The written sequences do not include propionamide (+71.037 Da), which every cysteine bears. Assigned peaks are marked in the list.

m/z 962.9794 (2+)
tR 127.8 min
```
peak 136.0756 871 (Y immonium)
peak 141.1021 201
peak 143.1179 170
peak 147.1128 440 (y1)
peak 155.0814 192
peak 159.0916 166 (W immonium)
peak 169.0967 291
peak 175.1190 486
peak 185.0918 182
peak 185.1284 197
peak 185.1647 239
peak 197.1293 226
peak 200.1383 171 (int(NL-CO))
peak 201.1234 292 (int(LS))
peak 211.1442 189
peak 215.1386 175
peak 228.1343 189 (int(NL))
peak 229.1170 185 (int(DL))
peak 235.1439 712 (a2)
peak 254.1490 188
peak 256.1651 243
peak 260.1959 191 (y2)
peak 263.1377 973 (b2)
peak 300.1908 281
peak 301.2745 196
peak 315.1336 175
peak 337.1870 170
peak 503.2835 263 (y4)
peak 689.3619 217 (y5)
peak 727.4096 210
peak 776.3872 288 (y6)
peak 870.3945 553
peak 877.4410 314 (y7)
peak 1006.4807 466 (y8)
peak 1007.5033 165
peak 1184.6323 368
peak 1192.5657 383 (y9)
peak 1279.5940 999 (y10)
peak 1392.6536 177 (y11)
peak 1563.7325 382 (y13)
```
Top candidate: VYVGNLSWETSWQDLK (near certain, 99%)
Mods: none; Error: +3.9 ppm; Explained intensity: 60%; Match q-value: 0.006; Observed mass: 1923.944 Da; Order not fixed by the main ion series: V1-Y2, G4-N5, Q13-D14

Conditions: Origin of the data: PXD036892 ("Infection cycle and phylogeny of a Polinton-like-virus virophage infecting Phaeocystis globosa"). Experimental condition: method: Q Exactive HF. Proteolysis: trypsin. Peptide fragmentation: HCD.